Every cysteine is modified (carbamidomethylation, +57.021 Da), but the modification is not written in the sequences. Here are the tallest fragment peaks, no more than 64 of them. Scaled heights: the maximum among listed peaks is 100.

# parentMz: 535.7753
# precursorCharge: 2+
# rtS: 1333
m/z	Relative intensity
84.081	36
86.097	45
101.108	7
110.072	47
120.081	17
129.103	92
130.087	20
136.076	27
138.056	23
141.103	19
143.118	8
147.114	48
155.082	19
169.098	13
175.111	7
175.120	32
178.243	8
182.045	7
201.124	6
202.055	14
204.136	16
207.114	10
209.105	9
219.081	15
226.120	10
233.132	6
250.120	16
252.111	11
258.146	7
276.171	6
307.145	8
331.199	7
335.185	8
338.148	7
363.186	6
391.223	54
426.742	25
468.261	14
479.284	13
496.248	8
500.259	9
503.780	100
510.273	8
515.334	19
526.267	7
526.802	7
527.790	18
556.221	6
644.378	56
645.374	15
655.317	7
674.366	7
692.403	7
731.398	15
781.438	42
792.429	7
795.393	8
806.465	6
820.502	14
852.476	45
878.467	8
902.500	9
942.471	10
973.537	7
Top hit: AM(+15.99)AHELNIR
Posterior probability: 99%
Alternatives: none found
Formula: C44H75N15O14S
Calculated monoisotopic mass: 1069.5339 Da
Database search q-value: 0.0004
Neutral mass: 1069.536 Da
Order not shown by the fragments: L6-I8
Interpreted peaks: L/I immonium (86.097) | H immonium (110.072) | b2-64 (155.082) | y1 (175.120) | b2 (219.081) | b3-64 (226.120) | internal AHE (338.148) | y6^2+ (391.223) | y7^2+ (426.742) | y8-64^2+ (468.261) | y8^2+ (500.259) | precursor-64^2+ (503.780) | y4 (515.334) | b5 (556.221) | y5 (644.378) | y6 (781.438) | y7 (852.476)

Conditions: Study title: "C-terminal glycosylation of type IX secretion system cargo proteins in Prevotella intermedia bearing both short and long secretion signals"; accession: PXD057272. The sample analysed here came from Prevotella intermedia ATCC 25611 = DSM 20706. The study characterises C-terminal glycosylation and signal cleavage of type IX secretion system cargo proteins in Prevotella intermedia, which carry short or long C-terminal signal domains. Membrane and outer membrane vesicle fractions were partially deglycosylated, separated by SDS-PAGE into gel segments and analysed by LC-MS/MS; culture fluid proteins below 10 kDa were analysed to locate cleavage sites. Conditions of this sample: strain: ATCC 25611; medium: brain-heart infusion and tryptic soy broth with hemin, vitamin K and cysteine; time: 24 h growth. The peptides come from proteins digested with trypsin. Recorded on Orbitrap Fusion Lumos.